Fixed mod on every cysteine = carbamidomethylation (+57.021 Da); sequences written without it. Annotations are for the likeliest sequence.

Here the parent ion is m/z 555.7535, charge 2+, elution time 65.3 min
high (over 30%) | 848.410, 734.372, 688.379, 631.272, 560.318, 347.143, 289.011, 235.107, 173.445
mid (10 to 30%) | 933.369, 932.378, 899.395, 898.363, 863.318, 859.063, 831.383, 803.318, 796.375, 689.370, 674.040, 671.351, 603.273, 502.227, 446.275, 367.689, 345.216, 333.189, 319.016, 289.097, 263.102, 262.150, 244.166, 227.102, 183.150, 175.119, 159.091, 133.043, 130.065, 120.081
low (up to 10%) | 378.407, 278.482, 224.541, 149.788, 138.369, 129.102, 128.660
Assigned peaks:
  175.119 y1+ +R
  262.150 y2+ +S
  333.189 y3+ +A
  446.275 y4+ +I
  560.318 y5+ +N
  688.379 y6+ +Q
  848.410 y7+ +C
  263.102 b2+ +DF
  671.351 y6-NH3+
  831.383 y7-NH3+
  235.107 a2+
  120.081 imm(F)
  133.043 imm(C(cam))
Top candidate: DFCQNIASR
Probability: 99%
Molecular formula: C45H71N15O16S
Calculated mass: 1109.4924 Da
Intensity explained: 36%
Bonds covered: 7 of 8
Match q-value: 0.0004
Protein: Unconventional myosin-VIIa (Myo7a, P97479)
Residues: 1926-1934
Protein's organism: Mus musculus
Observed mass: 1109.492 Da
Residues the ladder does not order: D1-F2
Another precursor seems to contribute: SREEEWDPEYTPK (3+, m/z 555.92): y2+ 244.166, y3+ 345.216, b4+ 502.227, b5+ 631.272, y6+ 734.372, b7+ 932.378

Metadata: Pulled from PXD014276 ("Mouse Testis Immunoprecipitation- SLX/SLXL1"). The specimen is from Mus musculus. The proteins were cleaved with trypsin. Ion dissociation was performed by HCD.